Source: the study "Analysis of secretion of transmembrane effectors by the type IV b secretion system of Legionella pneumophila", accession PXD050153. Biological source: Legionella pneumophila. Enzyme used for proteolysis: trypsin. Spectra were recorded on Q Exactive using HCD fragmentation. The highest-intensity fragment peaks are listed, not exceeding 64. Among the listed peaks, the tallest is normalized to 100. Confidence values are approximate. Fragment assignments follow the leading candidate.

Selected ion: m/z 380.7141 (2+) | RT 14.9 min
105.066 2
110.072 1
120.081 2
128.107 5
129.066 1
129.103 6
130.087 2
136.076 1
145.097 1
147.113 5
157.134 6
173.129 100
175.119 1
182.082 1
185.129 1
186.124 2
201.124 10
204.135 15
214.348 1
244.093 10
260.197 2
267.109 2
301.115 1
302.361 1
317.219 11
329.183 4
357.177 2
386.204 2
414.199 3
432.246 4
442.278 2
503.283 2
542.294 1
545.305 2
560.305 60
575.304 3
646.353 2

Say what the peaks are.
147.113 -> y1 +K, 204.135 -> y2 +G, 317.219 -> y3 +L, 432.246 -> y4 +D, 503.283 -> y5 +A, 560.305 -> y6 +G, 201.124 -> b2 +SI, 329.183 -> b4 +GA, 129.103 -> y1-H2O, 130.087 -> y1-NH3, 186.124 -> y2-H2O, 542.294 -> y6-H2O, 173.129 -> a2, 129.066 -> int(GA), 244.093 -> int(GAD), 357.177 -> int(IGAD)

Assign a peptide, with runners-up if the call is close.
SIGADLGK, very strong, 99%